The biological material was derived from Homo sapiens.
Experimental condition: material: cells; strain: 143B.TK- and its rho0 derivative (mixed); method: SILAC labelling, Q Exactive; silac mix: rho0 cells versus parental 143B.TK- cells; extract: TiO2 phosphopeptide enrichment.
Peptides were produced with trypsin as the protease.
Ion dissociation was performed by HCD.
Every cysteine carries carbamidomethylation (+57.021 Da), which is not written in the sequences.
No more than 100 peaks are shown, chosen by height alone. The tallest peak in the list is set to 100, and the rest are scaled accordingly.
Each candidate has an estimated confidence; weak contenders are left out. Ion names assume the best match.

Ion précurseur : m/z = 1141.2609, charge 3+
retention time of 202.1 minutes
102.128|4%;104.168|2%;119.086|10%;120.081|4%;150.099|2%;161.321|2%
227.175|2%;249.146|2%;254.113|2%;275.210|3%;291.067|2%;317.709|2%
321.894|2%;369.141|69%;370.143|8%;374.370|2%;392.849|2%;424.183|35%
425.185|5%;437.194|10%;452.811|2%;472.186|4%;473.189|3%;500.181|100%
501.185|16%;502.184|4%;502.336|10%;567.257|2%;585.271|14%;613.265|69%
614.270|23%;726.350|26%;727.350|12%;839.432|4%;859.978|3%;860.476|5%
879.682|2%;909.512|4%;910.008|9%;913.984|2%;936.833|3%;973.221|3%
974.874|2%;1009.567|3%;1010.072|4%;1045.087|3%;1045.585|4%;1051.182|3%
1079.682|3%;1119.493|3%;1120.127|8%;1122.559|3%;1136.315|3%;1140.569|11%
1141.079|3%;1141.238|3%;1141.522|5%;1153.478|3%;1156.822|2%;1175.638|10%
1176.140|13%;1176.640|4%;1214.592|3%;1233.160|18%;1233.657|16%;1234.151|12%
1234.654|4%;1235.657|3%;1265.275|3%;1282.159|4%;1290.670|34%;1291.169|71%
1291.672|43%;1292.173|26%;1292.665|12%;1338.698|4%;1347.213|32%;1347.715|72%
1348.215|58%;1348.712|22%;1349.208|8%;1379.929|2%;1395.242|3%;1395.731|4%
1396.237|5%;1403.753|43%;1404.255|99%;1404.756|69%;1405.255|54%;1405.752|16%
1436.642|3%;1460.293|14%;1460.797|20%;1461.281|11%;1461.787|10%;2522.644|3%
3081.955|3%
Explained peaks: 275.210 y2 +KK, 502.336 y4 +NL, 859.978 y15 2+, 909.512 y16 2+ +V, 1009.567 y18 2+ +SI, 1045.087 y19 2+ +A, 1175.638 y21 2+ +NF, 1233.160 y22 2+ +D, 1290.670 y23 2+ +D, 1347.213 y24 2+ +L, 1403.753 y25 2+ +L, 1460.293 y26 2+ +I, 1282.159 y23-NH3 2+, 1338.698 y24-NH3 2+, 1395.242 y25-NH3 2+, 120.081 F immonium, 860.476 y15 2+ 13C, 910.008 y16 2+ 13C, 1010.072 y18 2+ 13C, 1045.585 y19 2+ 13C, 1176.140 y21 2+ 13C, 1176.640 y21 2+ 13C2, 1233.657 y22 2+ 13C, 1234.151 y22 2+ 13C2, 1234.654 y22 2+ 13C3, 1291.169 y23 2+ 13C, 1291.672 y23 2+ 13C2, 1292.173 y23 2+ 13C3, 1347.715 y24 2+ 13C, 1348.215 y24 2+ 13C2, 1348.712 y24 2+ 13C3, 1404.255 y25 2+ 13C, 1404.756 y25 2+ 13C2, 1405.255 y25 2+ 13C3, 1460.797 y26 2+ 13C
Sequences that fit:
  NAADMILLDDNFASIVTGVEQ(deam)GRLIFDNLKK: 85%
PTMs: deamidation on Q21
Theoretical neutral mass: 3420.7599 Da
Explained intensity: 57%
Source protein: Potassium-transporting ATPase alpha chain 1 (ATP4A, P20648)
Species: Homo sapiens
Measured neutral mass: 3420.761 Da